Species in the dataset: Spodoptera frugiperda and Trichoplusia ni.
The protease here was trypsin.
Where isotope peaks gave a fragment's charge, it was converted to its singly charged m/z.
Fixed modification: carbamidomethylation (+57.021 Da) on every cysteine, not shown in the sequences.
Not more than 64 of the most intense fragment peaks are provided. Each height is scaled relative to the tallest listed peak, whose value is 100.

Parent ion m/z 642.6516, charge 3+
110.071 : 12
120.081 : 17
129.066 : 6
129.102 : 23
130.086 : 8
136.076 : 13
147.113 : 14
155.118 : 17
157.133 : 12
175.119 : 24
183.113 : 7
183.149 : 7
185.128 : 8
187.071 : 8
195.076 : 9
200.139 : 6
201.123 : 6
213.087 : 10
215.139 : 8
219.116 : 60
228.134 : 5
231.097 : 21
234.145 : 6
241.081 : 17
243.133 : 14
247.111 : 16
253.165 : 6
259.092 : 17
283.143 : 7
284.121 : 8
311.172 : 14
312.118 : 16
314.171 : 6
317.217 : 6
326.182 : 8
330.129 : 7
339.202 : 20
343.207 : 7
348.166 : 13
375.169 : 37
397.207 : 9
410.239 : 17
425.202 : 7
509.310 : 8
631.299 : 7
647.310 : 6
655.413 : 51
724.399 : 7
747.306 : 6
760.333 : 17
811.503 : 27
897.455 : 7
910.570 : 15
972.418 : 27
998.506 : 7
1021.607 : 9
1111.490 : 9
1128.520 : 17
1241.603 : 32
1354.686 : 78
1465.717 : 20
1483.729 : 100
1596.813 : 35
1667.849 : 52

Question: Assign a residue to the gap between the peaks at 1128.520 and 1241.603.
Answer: Measured gap 113.083 versus residue mass 113.084: a match to leucine or isoleucine (L/I).

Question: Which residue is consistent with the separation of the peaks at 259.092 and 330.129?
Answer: The gap amounts to 71.037; the matching residue is alanine (A) at residue mass 71.037.

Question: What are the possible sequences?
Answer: EEALELIRPDEQCPAR
Confidence: high

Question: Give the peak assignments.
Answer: internal AL-CO 157.13, y1 175.12, internal AL 185.13, internal PD 213.09, internal LE-CO 215.14, a2 231.10, b2-H2O 241.08, internal LE 243.13, b2 259.09, b3-H2O 312.12, internal EAL 314.17, y3-NH3 326.18, b3 330.13, y3 343.21, b4-H2O 425.20, y5 631.30, y6 760.33, y8 972.42, y9-NH3 1111.49, y9 1128.52, y10 1241.60, y11 1354.69, y12-H2O 1465.72, y12 1483.73, y13 1596.81, y14 1667.85

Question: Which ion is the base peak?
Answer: Ion y12 is the peak at m/z 1483.729: the last 12 residues (ELIRPDEQCPAR), charge 1+.

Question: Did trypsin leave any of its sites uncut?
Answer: No, none.

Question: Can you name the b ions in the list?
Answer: b2 and b3.